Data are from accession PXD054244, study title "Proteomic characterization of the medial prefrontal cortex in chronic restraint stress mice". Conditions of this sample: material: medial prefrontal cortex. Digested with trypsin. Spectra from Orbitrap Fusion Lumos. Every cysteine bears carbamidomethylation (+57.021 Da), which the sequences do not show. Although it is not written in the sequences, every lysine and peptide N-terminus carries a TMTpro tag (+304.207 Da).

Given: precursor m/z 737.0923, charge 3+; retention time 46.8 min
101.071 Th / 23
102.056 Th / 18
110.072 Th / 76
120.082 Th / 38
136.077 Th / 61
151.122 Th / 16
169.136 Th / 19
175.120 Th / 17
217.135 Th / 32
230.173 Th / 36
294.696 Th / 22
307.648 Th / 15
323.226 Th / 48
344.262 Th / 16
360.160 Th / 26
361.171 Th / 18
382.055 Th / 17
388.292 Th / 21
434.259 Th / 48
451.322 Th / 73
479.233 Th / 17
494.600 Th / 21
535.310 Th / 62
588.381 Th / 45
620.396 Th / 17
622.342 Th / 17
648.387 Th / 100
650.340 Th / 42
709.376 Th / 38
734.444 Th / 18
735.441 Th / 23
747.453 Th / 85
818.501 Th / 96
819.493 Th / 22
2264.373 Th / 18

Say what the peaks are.
- b3, 648.387
- b5, 818.501
- b4, 747.453
- immonium H, 110.072
- y1, 451.322
- b2, 535.310
- b1, 434.259
- y2, 588.381
- immonium F, 120.082
- internal PFD, 360.160
- y2^2, 294.696
- immonium E, 102.056
- a3, 620.396

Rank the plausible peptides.
ETIVAPVPFDFTHK, probability 98%

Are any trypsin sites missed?
No missed sites.